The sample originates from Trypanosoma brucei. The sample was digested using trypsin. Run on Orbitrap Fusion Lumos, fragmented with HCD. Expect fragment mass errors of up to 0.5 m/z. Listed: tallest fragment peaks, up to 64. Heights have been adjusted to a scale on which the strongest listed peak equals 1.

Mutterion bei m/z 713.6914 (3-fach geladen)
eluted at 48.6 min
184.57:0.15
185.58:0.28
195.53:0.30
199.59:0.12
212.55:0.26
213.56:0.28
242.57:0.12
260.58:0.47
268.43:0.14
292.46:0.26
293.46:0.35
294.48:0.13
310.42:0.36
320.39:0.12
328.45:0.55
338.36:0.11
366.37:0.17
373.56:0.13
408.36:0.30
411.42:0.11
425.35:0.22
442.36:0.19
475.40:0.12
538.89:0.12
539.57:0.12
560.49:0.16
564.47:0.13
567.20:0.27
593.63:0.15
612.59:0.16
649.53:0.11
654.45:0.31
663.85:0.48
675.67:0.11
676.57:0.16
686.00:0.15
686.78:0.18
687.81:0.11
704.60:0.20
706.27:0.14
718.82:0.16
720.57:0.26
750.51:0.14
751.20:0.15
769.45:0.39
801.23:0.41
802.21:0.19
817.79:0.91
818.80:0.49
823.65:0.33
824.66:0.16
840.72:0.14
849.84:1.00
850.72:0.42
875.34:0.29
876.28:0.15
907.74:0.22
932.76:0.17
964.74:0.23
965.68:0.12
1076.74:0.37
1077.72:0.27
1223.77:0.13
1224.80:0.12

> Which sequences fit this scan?
NPDDPTEM[Oxidation]FPRPPQQILK, almost certain, 99%

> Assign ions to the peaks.
373.56 -> y3; 823.65 -> y7; 1076.74 -> y9; 538.89 -> y9 2+; 1223.77 -> y10; 686.00 -> y11 2+; 750.51 -> y12 2+; 801.23 -> y13 2+; 849.84 -> y14 2+; 964.74 -> y16 2+; 442.36 -> b4; 769.45 -> b7; 840.72 -> y14-H2O 2+; 612.59 -> y10 2+ or y5-NH3; 824.66 -> y7 isotope; 1077.72 -> y9 isotope; 1224.80 -> y10 isotope

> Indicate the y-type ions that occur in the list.
y3, y7, y9, y10, y11, y12, y13, y14 and y16.

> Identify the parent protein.
Uncharacterized protein (TB927.1.4230, Q4GYF5), residues 140 to 157.